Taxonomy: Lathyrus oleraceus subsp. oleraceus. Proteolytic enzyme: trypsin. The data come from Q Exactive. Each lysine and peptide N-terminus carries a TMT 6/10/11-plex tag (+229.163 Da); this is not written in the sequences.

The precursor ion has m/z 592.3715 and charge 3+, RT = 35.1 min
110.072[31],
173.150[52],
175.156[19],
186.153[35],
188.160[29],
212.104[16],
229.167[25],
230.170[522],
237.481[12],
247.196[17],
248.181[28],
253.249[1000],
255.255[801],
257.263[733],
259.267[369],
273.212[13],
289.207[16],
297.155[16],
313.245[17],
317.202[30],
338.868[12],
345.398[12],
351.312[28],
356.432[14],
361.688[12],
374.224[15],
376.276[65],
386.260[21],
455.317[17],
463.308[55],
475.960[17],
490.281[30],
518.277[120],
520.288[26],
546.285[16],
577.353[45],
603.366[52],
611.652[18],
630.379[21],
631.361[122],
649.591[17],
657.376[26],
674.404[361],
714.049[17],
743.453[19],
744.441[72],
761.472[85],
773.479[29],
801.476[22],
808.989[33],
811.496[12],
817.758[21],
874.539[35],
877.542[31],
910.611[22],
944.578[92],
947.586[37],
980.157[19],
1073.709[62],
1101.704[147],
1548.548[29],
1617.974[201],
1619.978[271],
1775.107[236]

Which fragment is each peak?
376.28 [y1] | 463.31 [y2] | 577.35 [y3] | 674.40 [y4] | 317.20 [b1] | 374.22 [b2] | 518.28 [b4] | 631.36 [b5] | 744.44 [b6] | 1101.70 [b7] | 657.38 [y4-NH3] | 289.21 [a1] | 490.28 [a4] | 603.37 [a5] | 1073.71 [a7] | 1775.11 [precursor] | 230.17 [tag ion]

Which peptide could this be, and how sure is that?
* SGGSIIKPNSK - high

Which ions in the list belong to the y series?
y1, y2, y3 and y4.